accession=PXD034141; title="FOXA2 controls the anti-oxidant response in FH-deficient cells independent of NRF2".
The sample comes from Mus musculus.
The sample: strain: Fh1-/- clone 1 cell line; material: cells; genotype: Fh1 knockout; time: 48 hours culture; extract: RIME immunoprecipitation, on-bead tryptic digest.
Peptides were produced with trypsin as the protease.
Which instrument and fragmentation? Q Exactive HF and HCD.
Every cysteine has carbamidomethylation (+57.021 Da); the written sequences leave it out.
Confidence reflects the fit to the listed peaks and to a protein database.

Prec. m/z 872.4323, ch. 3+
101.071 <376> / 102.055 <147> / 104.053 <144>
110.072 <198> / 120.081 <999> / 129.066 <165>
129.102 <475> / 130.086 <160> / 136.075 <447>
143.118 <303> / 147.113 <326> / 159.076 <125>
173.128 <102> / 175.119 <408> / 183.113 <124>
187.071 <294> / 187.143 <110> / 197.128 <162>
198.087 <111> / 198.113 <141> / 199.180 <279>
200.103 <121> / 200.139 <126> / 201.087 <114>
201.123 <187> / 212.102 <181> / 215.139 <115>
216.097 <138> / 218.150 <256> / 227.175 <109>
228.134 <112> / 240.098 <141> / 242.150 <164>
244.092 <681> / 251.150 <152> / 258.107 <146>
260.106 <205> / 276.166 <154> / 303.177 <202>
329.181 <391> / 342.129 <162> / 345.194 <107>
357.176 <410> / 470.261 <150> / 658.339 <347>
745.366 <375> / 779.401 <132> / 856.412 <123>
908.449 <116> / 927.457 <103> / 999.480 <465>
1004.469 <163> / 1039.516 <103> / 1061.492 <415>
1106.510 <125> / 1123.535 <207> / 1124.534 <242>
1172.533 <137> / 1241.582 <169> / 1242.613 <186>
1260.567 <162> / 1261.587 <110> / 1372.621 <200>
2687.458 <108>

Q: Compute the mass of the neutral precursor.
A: 2614.275 Da, where the mass equals 3 times (m/z − 1.00728).

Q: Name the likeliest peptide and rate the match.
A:
* DAGIITQETLEALAQGMQSPDEVAK - 99%

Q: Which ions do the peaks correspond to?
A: imm. Q = 101.071 | imm. E = 102.055 | imm. M = 104.053 | y1-H2O = 129.102 | y1-NH3 = 130.086 | y1 = 147.113 | a2 = 159.076 | b2 = 187.071 | y2-H2O = 200.139 | y2-NH3 = 201.123 | a3 = 216.097 | y2 = 218.150 | int AGI = 242.150 | b3 = 244.092 | a4 = 329.181 | int PDE = 342.129 | b4 = 357.176 | b5 = 470.261 | y6 = 658.339 | y7 = 745.366 | y9 = 1004.469 | y10 = 1061.492 | y11-NH3 = 1172.533 | b12 = 1242.613